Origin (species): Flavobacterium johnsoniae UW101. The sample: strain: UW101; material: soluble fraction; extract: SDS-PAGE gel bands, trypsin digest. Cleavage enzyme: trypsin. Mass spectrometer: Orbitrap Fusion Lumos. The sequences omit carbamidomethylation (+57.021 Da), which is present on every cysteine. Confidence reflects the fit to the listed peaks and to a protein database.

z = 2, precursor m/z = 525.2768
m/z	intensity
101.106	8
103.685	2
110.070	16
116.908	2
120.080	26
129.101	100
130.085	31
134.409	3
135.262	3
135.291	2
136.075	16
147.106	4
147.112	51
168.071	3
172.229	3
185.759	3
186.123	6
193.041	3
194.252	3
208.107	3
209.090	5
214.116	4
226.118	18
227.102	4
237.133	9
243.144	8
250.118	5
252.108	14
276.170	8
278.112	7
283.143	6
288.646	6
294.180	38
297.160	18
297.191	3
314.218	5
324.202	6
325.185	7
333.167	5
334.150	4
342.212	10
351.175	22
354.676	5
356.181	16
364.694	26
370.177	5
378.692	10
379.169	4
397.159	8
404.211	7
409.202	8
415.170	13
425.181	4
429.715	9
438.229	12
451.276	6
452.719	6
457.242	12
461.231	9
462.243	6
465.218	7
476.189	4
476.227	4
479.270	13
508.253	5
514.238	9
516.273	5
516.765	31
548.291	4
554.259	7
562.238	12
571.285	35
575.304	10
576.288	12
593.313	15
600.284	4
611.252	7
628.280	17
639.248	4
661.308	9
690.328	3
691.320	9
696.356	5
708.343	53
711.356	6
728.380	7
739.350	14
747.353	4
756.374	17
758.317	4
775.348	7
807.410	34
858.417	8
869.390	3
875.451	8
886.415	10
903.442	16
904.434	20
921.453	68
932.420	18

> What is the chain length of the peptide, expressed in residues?
It contains 8 residues.

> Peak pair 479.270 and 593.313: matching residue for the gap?
Measured gap 114.043 versus residue mass 114.043: a match to asparagine (N).

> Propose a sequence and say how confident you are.
1. KNVHNYFK (almost certain, 99%)

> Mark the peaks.
  101.106 a1
  110.070 imm(H)
  120.080 imm(F)
  129.101 y1-H2O
  130.085 y1-NH3
  136.075 imm(Y)
  147.112 y1
  186.123 int(NV-CO)
  214.116 int(NV)
  226.118 b2-NH3
  237.133 int(VH)
  243.144 b2
  250.118 int(NY-CO)
  252.108 int(HN)
  276.170 y2-H2O
  278.112 int(NY)
  288.646 b5-NH3++
  294.180 y2
  297.160 b5++
  314.218 a3
  324.202 b3-H2O
  325.185 b3-NH3
  342.212 b3
  351.175 int(NVH)
  354.676 y5++
  370.177 b6-NH3++
  378.692 b6++
  404.211 y6++
  415.170 int(HNY)
  425.181 int(NYF)
  451.276 a4
  452.719 y7-NH3++
  457.242 y3
  461.231 y7++
  462.243 b4-NH3
  465.218 int(NVHN)
  479.270 b4
  514.238 int(VHNY)
  516.273 parent-H2O++
  516.765 parent-NH3++
  554.259 y4-NH3
  562.238 int(HNYF)
  571.285 y4
  575.304 b5-H2O
  576.288 b5-NH3
  593.313 b5
  691.320 y5-NH3
  708.343 y5
  728.380 a6
  739.350 b6-NH3
  756.374 b6
  807.410 y6
  875.451 a7
  886.415 b7-NH3
  903.442 b7
  904.434 y7-NH3
  921.453 y7

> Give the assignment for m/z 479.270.
m/z 479.270 corresponds to b4, i.e. the first 4 residues (KNVH), charge 1+.

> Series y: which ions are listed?
y1, y2, y3, y4, y5, y6 and y7.